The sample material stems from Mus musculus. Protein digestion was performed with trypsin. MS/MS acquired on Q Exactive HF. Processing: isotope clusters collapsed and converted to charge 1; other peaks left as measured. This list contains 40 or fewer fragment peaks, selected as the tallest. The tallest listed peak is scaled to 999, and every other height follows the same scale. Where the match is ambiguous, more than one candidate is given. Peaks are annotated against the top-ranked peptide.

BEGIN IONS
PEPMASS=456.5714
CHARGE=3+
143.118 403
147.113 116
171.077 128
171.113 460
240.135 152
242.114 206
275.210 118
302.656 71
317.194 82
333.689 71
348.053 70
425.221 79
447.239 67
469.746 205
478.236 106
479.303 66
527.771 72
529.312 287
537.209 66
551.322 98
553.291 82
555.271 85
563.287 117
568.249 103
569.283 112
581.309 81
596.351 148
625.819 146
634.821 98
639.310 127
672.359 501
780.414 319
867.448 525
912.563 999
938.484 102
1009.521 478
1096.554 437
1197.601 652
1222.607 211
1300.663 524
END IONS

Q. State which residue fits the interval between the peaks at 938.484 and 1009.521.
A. Observed 71.037, residue mass 71.037, matched to alanine (A).

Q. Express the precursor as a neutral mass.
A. It comes to 1366.692 Da, via (m/z − 1.00728) × 3.

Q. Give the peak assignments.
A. 529.312 y5, 333.689 y6^2 +H, 780.414 y8 +GG, 867.448 y9 +S, 938.484 y10 +A, 469.746 y10^2, 1009.521 y11 +A, 1096.554 y12 +S, 1197.601 y13 +T, 634.821 y14^2 +A, 171.113 b2 +VA, 425.221 y9-18^2, 625.819 y14-18^2, 143.118 a2, 242.114 internal GSP

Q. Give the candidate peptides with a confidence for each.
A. VATSAASGGHGSPLR
Chance of being right: 0.99

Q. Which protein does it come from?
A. MAP7 domain-containing protein 2 (Map7d2, A2AG50), residues 304 to 318.

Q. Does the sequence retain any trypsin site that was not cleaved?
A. None present.